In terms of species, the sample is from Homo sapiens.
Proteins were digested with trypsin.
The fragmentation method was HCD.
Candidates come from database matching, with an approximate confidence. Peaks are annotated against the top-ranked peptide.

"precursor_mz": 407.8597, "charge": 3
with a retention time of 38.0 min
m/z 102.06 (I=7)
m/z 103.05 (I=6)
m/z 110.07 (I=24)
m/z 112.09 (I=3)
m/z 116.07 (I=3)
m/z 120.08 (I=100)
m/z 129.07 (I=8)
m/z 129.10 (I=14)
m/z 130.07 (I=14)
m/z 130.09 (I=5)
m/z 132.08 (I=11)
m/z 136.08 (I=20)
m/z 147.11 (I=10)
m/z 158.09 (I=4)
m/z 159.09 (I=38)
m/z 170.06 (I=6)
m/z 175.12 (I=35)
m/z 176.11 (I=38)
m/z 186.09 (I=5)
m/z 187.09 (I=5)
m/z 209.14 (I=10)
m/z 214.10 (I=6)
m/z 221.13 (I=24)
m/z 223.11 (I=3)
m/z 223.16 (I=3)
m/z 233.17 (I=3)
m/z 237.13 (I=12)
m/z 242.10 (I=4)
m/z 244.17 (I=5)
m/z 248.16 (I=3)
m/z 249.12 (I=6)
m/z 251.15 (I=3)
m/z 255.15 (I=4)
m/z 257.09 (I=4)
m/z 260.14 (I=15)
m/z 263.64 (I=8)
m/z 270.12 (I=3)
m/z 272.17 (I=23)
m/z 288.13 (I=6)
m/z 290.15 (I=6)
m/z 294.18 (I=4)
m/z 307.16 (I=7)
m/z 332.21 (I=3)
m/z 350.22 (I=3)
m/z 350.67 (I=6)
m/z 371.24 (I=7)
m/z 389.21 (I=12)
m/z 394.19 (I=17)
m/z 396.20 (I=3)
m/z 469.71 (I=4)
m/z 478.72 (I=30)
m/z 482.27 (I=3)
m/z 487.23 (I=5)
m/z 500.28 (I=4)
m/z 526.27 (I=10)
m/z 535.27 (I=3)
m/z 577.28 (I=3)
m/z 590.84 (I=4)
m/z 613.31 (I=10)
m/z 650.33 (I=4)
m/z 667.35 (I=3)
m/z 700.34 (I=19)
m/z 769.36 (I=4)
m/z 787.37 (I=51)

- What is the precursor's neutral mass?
  1220.557 Da, the result of (m/z minus 1.00728) times 3.

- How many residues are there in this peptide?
  Its length is 10 residues.

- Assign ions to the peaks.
  110.07 Imm-H; 112.09 Imm-R-NH3; 120.08 Imm-F; 158.09 y1-NH3; 159.09 Imm-W; 175.12 y1; 209.14 int HV-CO; 221.13 a2; 237.13 int HV; 249.12 b2; 260.14 int TW-CO; 263.64 y4++; 270.12 int TW-H2O; 288.13 int TW; 290.15 y2; 307.16 y5++; 350.67 y6++; 389.21 y3; 394.19 y7++; 478.72 y8-NH3++; 487.23 y8++; 526.27 y4; 613.31 y5; 700.34 y6; 769.36 y7-H2O; 787.37 y7

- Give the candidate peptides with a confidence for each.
  FTWSSSHVDR (firm, 99%)

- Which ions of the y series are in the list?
  y1, y2, y3, y4, y5, y6, y7 and y8.

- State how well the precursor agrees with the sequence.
  With a calculated m/z of 407.8598, the error comes to -0.1 ppm.

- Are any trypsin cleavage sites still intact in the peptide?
  No site was missed.

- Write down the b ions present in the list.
  b2.